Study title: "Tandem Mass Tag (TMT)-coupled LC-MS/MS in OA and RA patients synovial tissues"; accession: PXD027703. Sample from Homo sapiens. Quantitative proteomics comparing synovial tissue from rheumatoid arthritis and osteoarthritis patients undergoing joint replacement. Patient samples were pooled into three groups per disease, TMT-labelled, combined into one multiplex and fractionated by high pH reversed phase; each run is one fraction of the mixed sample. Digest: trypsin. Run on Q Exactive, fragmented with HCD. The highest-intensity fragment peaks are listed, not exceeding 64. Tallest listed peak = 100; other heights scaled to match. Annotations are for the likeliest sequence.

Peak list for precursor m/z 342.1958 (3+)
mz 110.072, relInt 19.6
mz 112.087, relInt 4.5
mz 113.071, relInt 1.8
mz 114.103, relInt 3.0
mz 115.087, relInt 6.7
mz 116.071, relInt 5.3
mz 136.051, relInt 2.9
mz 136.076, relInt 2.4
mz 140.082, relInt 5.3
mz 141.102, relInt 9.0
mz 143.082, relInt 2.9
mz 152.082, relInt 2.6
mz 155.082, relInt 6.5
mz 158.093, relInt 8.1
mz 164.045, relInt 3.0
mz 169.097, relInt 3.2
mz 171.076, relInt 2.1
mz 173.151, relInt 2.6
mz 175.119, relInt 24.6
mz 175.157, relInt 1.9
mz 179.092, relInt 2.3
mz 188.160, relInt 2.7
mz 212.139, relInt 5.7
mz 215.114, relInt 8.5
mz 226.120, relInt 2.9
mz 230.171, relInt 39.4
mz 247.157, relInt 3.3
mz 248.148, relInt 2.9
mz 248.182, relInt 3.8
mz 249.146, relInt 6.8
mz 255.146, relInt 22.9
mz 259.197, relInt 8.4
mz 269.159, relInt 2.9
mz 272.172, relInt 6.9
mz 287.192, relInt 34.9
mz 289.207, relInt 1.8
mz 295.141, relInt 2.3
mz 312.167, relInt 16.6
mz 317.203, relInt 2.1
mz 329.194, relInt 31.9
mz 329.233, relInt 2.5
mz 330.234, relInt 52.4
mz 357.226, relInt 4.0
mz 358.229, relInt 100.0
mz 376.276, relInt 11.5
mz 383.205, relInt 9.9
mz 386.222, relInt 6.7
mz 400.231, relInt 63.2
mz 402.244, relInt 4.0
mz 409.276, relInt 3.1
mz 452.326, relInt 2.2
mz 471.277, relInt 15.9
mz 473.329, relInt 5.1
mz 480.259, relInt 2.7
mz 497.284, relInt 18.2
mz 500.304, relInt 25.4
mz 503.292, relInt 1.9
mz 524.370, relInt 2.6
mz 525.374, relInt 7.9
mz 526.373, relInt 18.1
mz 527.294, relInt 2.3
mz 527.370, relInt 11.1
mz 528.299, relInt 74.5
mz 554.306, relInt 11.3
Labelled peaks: y1 (175.119), y2 (272.172), y3 (329.194), y4 (400.231), y5 (497.284), y5(2+) (249.146), y6 (554.306), b1 (287.192), b3 (471.277), b4 (528.299), y1-17 (158.093), y2-17 (255.146), y3-17 (312.167), y4-17 (383.205), y5-17 (480.259), a1 (259.197), a4 (500.304), int. PA-28 (141.102), int. PG (155.082), int. PA (169.097), int. GPA (226.120), immonium R-17 (112.087), cleaved tag (230.171)
Sequence: [+229.1629]-GSPGPAGPR
Conf.: confident, 99%
Could also be: none found
Formula: C41[13C]4H74N13[15N]O13 | Calculated mass: 1023.5664 Da | Error: -0.8 ppm | Intensity explained: 57% | Bonds covered: 7 of 8 | Protein match: Collagen alpha-1(III) chain (COL3A1, P02461) | Location: 1131-1139 | Measured neutral mass: 1023.566 Da | Termini: one end was not made by the enzyme | Order taken from the database: S2-P3